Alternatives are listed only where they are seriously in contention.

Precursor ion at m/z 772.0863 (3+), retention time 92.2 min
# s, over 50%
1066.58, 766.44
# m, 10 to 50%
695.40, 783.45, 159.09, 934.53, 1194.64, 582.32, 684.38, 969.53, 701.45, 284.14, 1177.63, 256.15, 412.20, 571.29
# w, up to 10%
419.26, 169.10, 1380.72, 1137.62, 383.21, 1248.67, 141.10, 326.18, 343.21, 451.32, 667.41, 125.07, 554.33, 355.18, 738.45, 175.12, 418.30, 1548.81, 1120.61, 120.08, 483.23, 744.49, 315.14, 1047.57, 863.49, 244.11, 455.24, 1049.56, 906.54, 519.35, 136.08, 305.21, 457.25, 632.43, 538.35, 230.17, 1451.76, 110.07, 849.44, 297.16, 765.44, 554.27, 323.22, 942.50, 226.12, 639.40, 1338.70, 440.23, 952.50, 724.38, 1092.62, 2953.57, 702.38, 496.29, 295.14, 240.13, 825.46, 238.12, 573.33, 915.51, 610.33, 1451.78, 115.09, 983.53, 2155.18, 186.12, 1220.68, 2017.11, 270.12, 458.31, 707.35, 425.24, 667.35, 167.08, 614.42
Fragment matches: 136.08 Y immonium; 141.10 int. AP-CO; 159.09 W immonium; 169.10 int. AP; 175.12 y1; 226.12 int. GAP; 240.13 int. APA; 244.11 int. WG; 256.15 int. PW-CO; 284.14 int. PW; 305.21 intact tag; 315.14 int. AWG; 326.18 y3-NH3; 343.21 y3; 355.18 int. PAW; 383.21 int. PWV; 412.20 int. PAWG; 419.26 b1; 440.23 y4-NH3; 457.25 y4; 483.23 int. PAWGA; 496.29 int. PWVI; 554.27 y5-NH3; 554.33 a2; 571.29 y5; 582.32 b2; 610.33 int. PWVIN; 667.35 y6-NH3; 667.41 a3; 684.38 y6; 695.40 b3; 724.38 int. PWVINN; 738.45 a4; 766.44 b4; 783.45 y7; 863.49 b5; 906.54 a6; 934.53 b6; 952.50 y8-NH3; 969.53 y8; 1066.58 y9; 1092.62 a7; 1120.61 b7; 1137.62 y10; 1177.63 b8; 1194.64 y11; 1220.68 a9; 1248.67 b9; 1380.72 y12; 1451.76 y13; 1548.81 y14
Leading candidate: (tmtpro)-NYLAPAWGAPWVINNPAR
Probability correct: 0.99
Modified residues: a TMTpro tag on the N-terminus
Calculated mass: 2313.2343 Da
Bonds covered: 16 of 17
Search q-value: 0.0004
Measured neutral mass: 2313.237 Da
Residues the ladder does not order: P16-A17

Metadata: Material from Rattus norvegicus was analysed. The sample: material: hippocampus; time: young adult (8 weeks old at start); tmt mix: ethanol gavage and water gavage rats; fraction: 20. The proteins underwent trypsin digestion. Data were collected on Q Exactive HF.